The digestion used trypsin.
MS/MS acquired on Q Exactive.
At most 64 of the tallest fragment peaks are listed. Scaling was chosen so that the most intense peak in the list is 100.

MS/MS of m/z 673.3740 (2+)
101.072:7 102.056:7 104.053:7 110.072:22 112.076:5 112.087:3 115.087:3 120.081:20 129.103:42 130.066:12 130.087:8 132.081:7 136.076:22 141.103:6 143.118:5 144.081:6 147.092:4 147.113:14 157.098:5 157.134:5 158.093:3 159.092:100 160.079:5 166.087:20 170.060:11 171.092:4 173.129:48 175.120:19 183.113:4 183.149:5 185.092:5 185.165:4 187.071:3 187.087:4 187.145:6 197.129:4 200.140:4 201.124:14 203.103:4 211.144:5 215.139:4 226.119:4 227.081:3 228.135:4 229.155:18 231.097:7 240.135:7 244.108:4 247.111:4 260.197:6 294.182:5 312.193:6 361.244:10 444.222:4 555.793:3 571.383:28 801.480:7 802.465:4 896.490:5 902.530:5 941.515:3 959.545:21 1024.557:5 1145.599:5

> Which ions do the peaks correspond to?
{"102.06": "immonium E", "129.10": "y1-18", "130.09": "y1-17", "147.11": "y1", "159.09": "immonium W", "173.13": "a2", "183.11": "b2-18", "183.15": "internal PL-28", "185.09": "internal TT-18", "187.15": "internal LT-28", "197.13": "internal LT-18", "201.12": "b2", "203.10": "internal TT", "211.14": "internal PL", "215.14": "internal LT", "231.10": "internal TE", "244.11": "internal WG", "260.20": "y2", "294.18": "internal PLT-18", "312.19": "internal PLT", "361.24": "y3", "444.22": "b4", "571.38": "y5", "801.48": "y7", "902.53": "y8", "959.55": "y9"}

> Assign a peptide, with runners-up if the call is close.
1. SLWGTTEPLTLK (99%)